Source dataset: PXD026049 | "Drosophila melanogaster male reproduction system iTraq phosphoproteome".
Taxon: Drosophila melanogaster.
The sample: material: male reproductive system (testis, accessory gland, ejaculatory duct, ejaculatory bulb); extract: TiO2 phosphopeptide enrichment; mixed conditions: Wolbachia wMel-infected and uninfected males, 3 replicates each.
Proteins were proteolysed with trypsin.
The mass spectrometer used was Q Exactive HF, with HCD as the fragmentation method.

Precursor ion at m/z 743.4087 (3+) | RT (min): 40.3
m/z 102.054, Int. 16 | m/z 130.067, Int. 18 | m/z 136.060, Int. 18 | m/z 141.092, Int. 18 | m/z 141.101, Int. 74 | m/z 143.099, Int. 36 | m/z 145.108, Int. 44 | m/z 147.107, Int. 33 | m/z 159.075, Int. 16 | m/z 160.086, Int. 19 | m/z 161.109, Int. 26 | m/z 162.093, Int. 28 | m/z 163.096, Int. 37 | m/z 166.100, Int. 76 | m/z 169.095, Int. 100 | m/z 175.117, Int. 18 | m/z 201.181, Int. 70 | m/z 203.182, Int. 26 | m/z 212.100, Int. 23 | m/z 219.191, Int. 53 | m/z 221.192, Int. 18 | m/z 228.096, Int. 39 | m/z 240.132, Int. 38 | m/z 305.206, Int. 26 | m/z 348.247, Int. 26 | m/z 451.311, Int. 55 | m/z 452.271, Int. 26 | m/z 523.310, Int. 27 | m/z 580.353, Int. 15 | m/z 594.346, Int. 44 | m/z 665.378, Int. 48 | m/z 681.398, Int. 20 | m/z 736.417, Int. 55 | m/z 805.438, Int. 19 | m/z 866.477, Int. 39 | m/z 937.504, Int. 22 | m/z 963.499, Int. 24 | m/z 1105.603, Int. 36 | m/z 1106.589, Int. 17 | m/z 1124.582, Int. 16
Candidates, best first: {"(+304.21)-FAAAASASAAPAAGGATEK(+304.21)": "highly likely"}
Modifications: an iTRAQ 8-plex tag on the N-terminus and an iTRAQ 8-plex tag on K19
Mass error: -0.7 ppm
Intensity explained: 37%
Bond coverage: 11 of 18
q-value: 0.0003
From protein: Large ribosomal subunit protein uL10 (RpLP0, P19889)
Species: Drosophila melanogaster
Neutral mass: 2227.204 Da
Fragment annotation: E immonium (102.054), AAP internal (240.132), intact tag (305.206), y1 (451.311), b1 (452.271), b2 (523.310), y2 (580.353), b3 (594.346), b4 (665.378), y3 (681.398), b5 (736.417), b6-H2O (805.438), y6 (866.477), y7 (937.504), b8-H2O (963.499), y9 (1105.603)